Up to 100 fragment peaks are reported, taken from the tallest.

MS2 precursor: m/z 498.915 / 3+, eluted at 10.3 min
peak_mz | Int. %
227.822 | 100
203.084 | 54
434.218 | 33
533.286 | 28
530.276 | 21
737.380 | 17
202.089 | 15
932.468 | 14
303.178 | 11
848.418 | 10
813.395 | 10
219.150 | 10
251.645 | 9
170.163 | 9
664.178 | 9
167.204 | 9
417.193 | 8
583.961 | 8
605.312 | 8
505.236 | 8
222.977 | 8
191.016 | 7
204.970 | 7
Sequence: MRELPEGFVMQR selected as M+2 (prob. 90%)
Mods: none; Formula: C64H105N19O18S2; Theoretical neutral mass: 1491.7326 Da; Backbone bonds with an ion: 7 of 11; Measured neutral mass: 1493.723 Da (M+2 peak); Order not shown by the fragments: M1-E3, P5-E6, Q11-R12
Peaks accounted for:
mz,ion
303.178,y2
434.218,y3
533.286,y4
737.380,y6
417.193,b3
530.276,b4
813.395,b7
848.418,y7-H2O

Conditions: The protease here was trypsin. Instrument used: Orbitrap Exploris 240.